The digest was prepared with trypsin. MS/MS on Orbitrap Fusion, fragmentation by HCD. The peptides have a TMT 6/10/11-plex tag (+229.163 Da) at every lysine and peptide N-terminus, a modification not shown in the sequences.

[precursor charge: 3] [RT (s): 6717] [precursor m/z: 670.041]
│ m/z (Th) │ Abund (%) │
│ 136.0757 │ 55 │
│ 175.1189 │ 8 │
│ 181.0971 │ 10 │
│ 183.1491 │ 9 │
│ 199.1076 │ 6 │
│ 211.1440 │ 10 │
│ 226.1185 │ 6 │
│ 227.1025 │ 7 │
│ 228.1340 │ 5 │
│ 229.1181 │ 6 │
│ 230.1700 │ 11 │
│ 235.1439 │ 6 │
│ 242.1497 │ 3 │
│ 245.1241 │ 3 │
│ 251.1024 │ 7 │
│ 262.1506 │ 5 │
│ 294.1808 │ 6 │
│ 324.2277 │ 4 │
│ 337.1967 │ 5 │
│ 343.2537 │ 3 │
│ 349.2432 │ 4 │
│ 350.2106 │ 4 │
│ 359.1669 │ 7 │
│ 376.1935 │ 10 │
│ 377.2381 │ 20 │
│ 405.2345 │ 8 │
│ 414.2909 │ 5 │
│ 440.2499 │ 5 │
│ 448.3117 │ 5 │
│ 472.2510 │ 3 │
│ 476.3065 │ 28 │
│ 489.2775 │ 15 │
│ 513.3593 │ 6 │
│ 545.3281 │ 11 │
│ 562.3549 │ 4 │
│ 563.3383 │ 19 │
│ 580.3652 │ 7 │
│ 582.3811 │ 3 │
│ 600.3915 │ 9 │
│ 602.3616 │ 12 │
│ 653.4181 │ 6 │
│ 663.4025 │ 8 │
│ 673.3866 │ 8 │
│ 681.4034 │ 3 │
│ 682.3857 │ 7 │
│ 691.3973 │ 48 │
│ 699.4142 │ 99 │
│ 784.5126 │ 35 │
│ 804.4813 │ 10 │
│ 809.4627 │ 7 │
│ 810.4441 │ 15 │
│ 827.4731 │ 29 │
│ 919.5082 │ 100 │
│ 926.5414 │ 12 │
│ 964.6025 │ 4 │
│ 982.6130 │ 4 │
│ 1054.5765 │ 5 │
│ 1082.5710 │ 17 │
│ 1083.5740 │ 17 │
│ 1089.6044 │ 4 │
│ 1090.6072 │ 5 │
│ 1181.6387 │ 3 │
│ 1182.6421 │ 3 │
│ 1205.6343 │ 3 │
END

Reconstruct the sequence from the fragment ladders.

The precursor ion (m/z 670.041, charge 3+) has a neutral mass of 2007.101 Da.

y series (read from the C-terminus; start 19.018, water plus a proton):
y1 175.1189: +156.1011 = R
y2 262.1506: +87.0317 = S
y3 376.1935: +114.0429 = N
y4 489.2775: +113.0840 = L/I
y5 602.3616: +113.0841 = L/I
y6 699.4142: +97.0526 = P
y7 827.4731: +128.0589 = Q
y8 926.5414: +99.0683 = V
y9 1089.6044: +163.0630 = Y
Beyond the last y ion, up to the whole peptide (MH+): 918.50 = a gap, not read here

From the N-terminus, the b series, with one proton (1.007) as its origin:
b1 377.2381: +376.2308 = F with the terminal +229.16
b2 476.3065: +99.0684 = V
b3 563.3383: +87.0318 = S
b4 691.3973: +128.0590 = Q
b5 804.4813: +113.0840 = L/I
b6 919.5082: +115.0269 = D
b7 1082.5710: +163.0628 = Y
b8 1181.6387: +99.0677 = V

Answer: the peptide is FVSQLDYVQPLLNSR, with calculated mass 2007.099 Da. Caveat: nothing in these steps tells L from I.

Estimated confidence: very strong, 99%
Peak assignments: 136.08 imm Y; 175.12 y1; 183.15 int. PL-CO; 211.14 int. PL; 226.12 int. QP; 228.13 int. VQ; 229.12 int. LD; 230.17 tag ion; 242.15 int. QL; 245.12 y2-NH3; 262.15 y2; 324.23 int. PLL; 349.24 a1; 350.21 y6++; 359.17 y3-NH3; 376.19 y3; 377.24 b1; 405.23 y7-H2O++; 448.31 a2; 472.25 y4-NH3; 476.31 b2; 489.28 y4; 545.33 b3-H2O; 563.34 b3; 602.36 y5; 663.40 a4; 673.39 b4-H2O; 681.40 y6-H2O; 682.39 y6-NH3; 691.40 b4; 699.41 y6; 804.48 b5; 809.46 y7-H2O; 810.44 y7-NH3; 827.47 y7; 919.51 b6; 926.54 y8; 1054.58 a7; 1082.57 b7; 1083.57 b7 13C; 1089.60 y9; 1090.61 y9 13C; 1181.64 b8; 1182.64 b8 13C